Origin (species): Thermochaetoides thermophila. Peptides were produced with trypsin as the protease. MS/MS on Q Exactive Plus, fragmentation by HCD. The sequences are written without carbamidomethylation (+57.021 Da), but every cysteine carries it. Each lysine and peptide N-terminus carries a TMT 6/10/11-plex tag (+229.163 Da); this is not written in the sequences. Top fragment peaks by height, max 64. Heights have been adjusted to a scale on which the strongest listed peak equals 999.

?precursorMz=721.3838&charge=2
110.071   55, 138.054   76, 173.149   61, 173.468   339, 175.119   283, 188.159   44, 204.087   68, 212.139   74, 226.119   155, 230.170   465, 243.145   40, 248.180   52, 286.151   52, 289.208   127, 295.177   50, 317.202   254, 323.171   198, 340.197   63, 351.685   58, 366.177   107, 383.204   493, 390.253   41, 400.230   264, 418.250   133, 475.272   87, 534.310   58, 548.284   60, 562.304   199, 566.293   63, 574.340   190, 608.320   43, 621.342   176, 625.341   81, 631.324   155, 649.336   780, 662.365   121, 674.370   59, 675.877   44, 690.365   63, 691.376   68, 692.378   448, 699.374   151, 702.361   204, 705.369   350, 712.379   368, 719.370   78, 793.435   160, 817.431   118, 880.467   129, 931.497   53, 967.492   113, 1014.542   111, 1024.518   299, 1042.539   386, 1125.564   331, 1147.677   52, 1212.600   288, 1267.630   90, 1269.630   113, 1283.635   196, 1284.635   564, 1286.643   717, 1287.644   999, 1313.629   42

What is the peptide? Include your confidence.
STGSSAPPQPQR (prob. 0.99)

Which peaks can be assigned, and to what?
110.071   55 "unassigned", 138.054   76 "unassigned", 173.149   61 "unassigned", 173.468   339 "unassigned", 175.119   283 "y1", 188.159   44 "unassigned", 204.087   68 "unassigned", 212.139   74 "unassigned", 226.119   155 "PQ internal", 230.170   465 "whole tag", 243.145   40 "unassigned", 248.180   52 "unassigned", 286.151   52 "y2-NH3", 289.208   127 "a1", 295.177   50 "unassigned", 317.202   254 "b1", 323.171   198 "PPQ internal", 340.197   63 "unassigned", 351.685   58 "unassigned", 366.177   107 "unassigned", 383.204   493 "y3-NH3", 390.253   41 "a2", 400.230   264 "y3", 418.250   133 "b2", 475.272   87 "b3", 534.310   58 "a4", 548.284   60 "PPQPQ internal", 562.304   199 "b4", 566.293   63 "unassigned", 574.340   190 "unassigned", 608.320   43 "y5-NH3", 621.342   176 "a5", 625.341   81 "y5", 631.324   155 "b5-H2O", 649.336   780 "b5", 662.365   121 "unassigned", 674.370   59 "unassigned", 675.877   44 "unassigned", 690.365   63 "unassigned", 691.376   68 "unassigned", 692.378   448 "unassigned", 699.374   151 "unassigned", 702.361   204 "b6-H2O", 705.369   350 "y6-NH3", 712.379   368 "parent-H2O^2+", 719.370   78 "unassigned", 793.435   160 "y7", 817.431   118 "b7", 880.467   129 "y8", 931.497   53 "unassigned", 967.492   113 "y9", 1014.542   111 "a9", 1024.518   299 "y10", 1042.539   386 "b9", 1125.564   331 "y11", 1147.677   52 "unassigned", 1212.600   288 "unassigned", 1267.630   90 "unassigned", 1269.630   113 "unassigned", 1283.635   196 "unassigned", 1284.635   564 "unassigned", 1286.643   717 "unassigned", 1287.644   999 "unassigned", 1313.629   42 "unassigned"